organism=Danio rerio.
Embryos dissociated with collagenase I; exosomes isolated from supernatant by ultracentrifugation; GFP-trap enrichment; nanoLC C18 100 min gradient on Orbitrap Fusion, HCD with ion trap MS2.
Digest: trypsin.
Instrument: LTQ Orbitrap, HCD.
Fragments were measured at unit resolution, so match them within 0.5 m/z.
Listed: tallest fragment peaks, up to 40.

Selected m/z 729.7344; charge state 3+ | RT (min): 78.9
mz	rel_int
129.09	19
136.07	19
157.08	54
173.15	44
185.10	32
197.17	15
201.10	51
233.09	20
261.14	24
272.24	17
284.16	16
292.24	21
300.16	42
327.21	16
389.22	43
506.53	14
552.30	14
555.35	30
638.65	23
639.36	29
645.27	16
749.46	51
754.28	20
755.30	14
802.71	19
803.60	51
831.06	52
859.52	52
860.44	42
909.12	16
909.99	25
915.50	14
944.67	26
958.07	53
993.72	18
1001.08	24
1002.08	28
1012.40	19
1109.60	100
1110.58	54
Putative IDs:
1. SIVVQYPYKPPGPPGTPYVK | 90%
Mods: none
Chemical formula: C106H159N23O27
Mass error: +1.7 ppm
Bond coverage: 6 of 19
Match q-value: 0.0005
Source protein: Titin isoform X1 (ttn.1, A0AC58GHJ4)
Position in protein: 18839-18858
Taxon: Danio rerio
Neutral mass: 2186.181 Da
Interpreted peaks: [(915.50, "y9"), (1109.60, "y11"), (555.35, "y11(2+)"), (749.46, "y14(2+)"), (831.06, "y15(2+)"), (944.67, "y17(2+)"), (201.10, "b2"), (300.16, "b3"), (129.09, "y1-H2O"), (173.15, "a2"), (272.24, "a3"), (506.53, "y10(2+) or y4"), (136.07, "imm(Y)"), (1110.58, "y11 isotope")]